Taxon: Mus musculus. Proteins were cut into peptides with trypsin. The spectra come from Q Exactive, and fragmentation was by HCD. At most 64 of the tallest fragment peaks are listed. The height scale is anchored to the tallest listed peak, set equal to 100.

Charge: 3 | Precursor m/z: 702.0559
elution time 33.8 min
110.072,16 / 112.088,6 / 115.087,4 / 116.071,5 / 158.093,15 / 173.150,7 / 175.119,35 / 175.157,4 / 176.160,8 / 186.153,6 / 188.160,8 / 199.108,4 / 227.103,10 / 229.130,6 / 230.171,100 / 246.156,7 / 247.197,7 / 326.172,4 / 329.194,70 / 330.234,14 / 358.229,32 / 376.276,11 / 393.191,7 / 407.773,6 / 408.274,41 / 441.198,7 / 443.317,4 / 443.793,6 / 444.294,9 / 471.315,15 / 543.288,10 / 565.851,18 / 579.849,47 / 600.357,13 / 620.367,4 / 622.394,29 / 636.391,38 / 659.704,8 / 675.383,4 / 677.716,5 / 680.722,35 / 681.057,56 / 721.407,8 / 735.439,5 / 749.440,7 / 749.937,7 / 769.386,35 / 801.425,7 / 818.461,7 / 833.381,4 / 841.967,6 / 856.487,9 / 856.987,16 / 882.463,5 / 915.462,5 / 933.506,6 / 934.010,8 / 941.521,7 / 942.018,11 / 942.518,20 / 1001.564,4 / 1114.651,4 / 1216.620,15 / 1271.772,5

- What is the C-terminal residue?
  R = arginine.

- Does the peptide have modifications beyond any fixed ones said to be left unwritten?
  Yes. The peptide carries the following: a TMT 6/10/11-plex tag on the N-terminus, a TMT 6/10/11-plex tag on K6 and oxidation on M12.

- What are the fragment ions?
  112.088 R-17 immonium | 158.093 y1-17 | 175.119 y1 | 229.130 y2-17 | 230.171 tag ion | 246.156 y2 | 326.172 int. PEV | 329.194 y3-64 | 330.234 a1 | 358.229 b1 | 393.191 y3 | 441.198 int. PEVD | 443.317 a2 | 471.315 b2 | 543.288 y5-64 | 579.849 b6^2 | 600.357 b3 | 636.391 b7^2 | 680.722 p-64^3 | 681.057 p-64^3 M+1 | 749.440 b9^2 | 749.937 b9^2 M+1 | 769.386 y7-64 | 801.425 b5 | 833.381 y7 | 856.487 b11^2 | 856.987 b11^2 M+1 | 1271.772 b7

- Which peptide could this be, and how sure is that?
  (tmt)-QLESNK(tmt)IPEVDM(ox)AR (prob. 0.99)

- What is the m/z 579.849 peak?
  The peak at m/z 579.849 comes from b6^2, that is, the first 6 residues (QLESNK), charge 2+.

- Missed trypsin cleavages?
  1 missed, following K6.

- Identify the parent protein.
  Prosaposin (Psap, Q61207), residues 152 to 165.

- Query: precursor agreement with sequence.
  Calculated m/z 702.0539 implies an error of +2.8 ppm.